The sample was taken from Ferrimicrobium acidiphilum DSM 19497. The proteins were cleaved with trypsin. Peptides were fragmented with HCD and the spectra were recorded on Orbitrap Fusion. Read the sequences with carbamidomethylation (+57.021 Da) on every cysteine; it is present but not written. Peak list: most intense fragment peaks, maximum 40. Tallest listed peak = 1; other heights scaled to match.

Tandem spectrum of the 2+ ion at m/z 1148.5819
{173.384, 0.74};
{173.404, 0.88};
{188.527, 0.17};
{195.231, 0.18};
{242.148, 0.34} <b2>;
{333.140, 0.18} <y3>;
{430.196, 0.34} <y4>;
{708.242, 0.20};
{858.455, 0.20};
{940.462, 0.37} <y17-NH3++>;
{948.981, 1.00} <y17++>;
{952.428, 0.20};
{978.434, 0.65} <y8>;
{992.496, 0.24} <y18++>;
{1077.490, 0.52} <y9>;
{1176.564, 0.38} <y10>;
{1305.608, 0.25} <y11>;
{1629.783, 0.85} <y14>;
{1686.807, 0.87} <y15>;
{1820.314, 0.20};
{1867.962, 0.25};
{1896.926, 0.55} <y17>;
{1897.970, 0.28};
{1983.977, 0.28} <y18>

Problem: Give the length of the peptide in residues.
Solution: A total of 21 residues.

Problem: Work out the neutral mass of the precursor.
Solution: A neutral mass of 2295.149 Da follows from (m/z − 1.00728) × 2.

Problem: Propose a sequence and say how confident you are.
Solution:
1) LQASPLGPNLEVVNYRDPQAD, very strong

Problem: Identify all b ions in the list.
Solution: b2.

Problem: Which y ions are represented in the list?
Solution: y3, y4, y8, y9, y10, y11, y14, y15, y17 and y18.

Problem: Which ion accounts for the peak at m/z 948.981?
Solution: Assignment for m/z 948.981: y17++, i.e. the last 17 residues (PLGPNLEVVNYRDPQAD), charge 2+.